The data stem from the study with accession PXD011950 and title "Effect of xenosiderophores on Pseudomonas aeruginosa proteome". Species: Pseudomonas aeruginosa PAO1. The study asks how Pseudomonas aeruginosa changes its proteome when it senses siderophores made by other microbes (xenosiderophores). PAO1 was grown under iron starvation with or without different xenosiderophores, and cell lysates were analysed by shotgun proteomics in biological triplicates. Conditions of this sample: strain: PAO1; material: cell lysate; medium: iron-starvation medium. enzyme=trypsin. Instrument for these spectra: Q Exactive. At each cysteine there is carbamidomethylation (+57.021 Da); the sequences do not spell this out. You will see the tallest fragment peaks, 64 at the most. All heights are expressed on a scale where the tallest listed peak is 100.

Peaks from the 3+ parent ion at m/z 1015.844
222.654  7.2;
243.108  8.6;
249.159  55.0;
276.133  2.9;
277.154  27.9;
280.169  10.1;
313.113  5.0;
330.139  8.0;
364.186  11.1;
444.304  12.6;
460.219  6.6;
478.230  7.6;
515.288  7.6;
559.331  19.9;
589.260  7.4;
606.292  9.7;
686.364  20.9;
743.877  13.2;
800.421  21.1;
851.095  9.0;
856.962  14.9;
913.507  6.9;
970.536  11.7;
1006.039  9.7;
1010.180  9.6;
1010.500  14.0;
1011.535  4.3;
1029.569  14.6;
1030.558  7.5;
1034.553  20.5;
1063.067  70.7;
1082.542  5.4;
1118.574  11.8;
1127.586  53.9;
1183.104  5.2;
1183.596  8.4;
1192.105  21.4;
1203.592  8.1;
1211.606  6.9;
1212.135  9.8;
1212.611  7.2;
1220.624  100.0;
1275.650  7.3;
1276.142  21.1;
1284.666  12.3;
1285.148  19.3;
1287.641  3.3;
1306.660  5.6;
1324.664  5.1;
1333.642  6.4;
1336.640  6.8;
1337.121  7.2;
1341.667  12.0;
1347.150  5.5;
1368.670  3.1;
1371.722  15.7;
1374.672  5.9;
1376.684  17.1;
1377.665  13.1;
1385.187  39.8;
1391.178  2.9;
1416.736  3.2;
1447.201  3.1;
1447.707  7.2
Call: YLSNQGEEGGANLLLDNIDEILDDRLR 99%
PTMs: none; Theoretical neutral mass: 3044.5051 Da; Explained intensity: 78%; Protein's organism: Pseudomonas aeruginosa; Order not fixed by the main ion series: Y1-L2, A11-N12, N17-D19, E20-D23, R25-R27
Fragment assignments:
222.654  7.2 "y3²⁺";
243.108  8.6 "int NQ";
249.159  55.0 "a2";
276.133  2.9 "?";
277.154  27.9 "b2";
280.169  10.1 "y4²⁺";
313.113  5.0 "?";
330.139  8.0 "int SNQ";
364.186  11.1 "b3";
444.304  12.6 "y3";
460.219  6.6 "b4-H2O";
478.230  7.6 "b4";
515.288  7.6 "y8²⁺";
559.331  19.9 "y4";
589.260  7.4 "b5-NH3";
606.292  9.7 "b5";
686.364  20.9 "y11²⁺";
743.877  13.2 "y12²⁺";
800.421  21.1 "y13²⁺";
851.095  9.0 "?";
856.962  14.9 "y14²⁺";
913.507  6.9 "y15²⁺";
970.536  11.7 "?";
1006.039  9.7 "y17²⁺";
1010.180  9.6 "?";
1010.500  14.0 "?";
1011.535  4.3 "?";
1029.569  14.6 "y8";
1030.558  7.5 "?";
1034.553  20.5 "y18²⁺";
1063.067  70.7 "y19²⁺";
1082.542  5.4 "?";
1118.574  11.8 "y20-H2O²⁺";
1127.586  53.9 "y20²⁺";
1183.104  5.2 "y21-H2O²⁺";
1183.596  8.4 "y21-NH3²⁺";
1192.105  21.4 "y21²⁺";
1203.592  8.1 "?";
1211.606  6.9 "y22-H2O²⁺";
1212.135  9.8 "?";
1212.611  7.2 "?";
1220.624  100.0 "y22²⁺";
1275.650  7.3 "y23-H2O²⁺";
1276.142  21.1 "y23-NH3²⁺";
1284.666  12.3 "?";
1285.148  19.3 "?";
1287.641  3.3 "?";
1306.660  5.6 "?";
1324.664  5.1 "?";
1333.642  6.4 "?";
1336.640  6.8 "?";
1337.121  7.2 "?";
1341.667  12.0 "y24²⁺";
1347.150  5.5 "?";
1368.670  3.1 "?";
1371.722  15.7 "y11";
1374.672  5.9 "?";
1376.684  17.1 "y25-NH3²⁺";
1377.665  13.1 "?";
1385.187  39.8 "y25²⁺";
1391.178  2.9 "?";
1416.736  3.2 "?";
1447.201  3.1 "?";
1447.707  7.2 "?"